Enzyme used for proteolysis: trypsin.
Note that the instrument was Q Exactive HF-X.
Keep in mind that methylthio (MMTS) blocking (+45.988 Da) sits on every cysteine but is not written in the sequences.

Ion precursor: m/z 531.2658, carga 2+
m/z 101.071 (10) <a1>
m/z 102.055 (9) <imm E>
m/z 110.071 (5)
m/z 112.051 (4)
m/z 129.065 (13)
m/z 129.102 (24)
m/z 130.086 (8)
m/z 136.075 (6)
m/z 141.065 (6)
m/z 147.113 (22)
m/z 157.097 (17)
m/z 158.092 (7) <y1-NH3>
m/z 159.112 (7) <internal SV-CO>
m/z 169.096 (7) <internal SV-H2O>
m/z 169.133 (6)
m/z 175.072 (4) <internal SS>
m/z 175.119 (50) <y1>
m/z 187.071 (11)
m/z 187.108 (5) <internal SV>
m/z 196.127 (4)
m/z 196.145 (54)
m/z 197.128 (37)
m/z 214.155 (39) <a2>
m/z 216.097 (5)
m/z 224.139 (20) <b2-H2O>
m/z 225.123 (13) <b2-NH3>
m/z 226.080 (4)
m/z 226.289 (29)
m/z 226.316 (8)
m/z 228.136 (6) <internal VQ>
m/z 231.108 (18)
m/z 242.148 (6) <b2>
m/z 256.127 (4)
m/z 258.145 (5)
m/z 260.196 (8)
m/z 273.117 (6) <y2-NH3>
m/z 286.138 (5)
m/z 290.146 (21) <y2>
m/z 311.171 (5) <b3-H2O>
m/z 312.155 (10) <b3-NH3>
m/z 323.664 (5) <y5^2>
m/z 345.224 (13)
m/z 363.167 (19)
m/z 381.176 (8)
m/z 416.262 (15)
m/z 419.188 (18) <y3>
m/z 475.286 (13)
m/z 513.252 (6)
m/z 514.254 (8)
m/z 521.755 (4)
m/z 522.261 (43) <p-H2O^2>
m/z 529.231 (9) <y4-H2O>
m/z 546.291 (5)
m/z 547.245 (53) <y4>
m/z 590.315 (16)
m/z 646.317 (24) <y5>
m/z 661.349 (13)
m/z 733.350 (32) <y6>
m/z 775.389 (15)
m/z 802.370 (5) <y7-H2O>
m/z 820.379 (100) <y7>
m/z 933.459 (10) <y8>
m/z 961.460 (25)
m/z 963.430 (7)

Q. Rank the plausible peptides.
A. QLSSVQEDR
Match confidence: 99%
Competing matches: n/a

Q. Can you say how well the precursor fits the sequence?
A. Calc. m/z 531.2647, error +2.0 ppm.